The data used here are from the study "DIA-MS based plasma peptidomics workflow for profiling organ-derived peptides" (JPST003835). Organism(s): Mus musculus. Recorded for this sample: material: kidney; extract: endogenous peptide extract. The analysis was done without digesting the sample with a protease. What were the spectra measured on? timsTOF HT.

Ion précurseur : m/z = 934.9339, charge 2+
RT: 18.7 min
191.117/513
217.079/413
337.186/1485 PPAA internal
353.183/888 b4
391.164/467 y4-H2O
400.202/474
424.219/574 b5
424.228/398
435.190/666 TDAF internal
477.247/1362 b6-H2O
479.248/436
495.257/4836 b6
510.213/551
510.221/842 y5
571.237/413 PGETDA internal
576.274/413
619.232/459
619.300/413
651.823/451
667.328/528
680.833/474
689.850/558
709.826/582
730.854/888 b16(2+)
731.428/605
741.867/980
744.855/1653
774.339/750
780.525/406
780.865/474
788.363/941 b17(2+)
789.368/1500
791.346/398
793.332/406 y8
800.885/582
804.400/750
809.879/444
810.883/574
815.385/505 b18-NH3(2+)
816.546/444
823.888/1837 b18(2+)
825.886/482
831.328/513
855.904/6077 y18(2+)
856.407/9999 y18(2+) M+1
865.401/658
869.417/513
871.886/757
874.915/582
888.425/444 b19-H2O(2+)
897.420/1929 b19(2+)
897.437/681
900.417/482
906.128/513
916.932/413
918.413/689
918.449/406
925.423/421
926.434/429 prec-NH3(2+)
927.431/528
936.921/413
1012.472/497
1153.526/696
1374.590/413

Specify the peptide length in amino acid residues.
20 residues long.

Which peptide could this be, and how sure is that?
ASPPAAPGPKDSPGETDAFG
Estimated confidence: 0.99

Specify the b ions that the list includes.
b4, b5, b6, b16, b17, b18 and b19.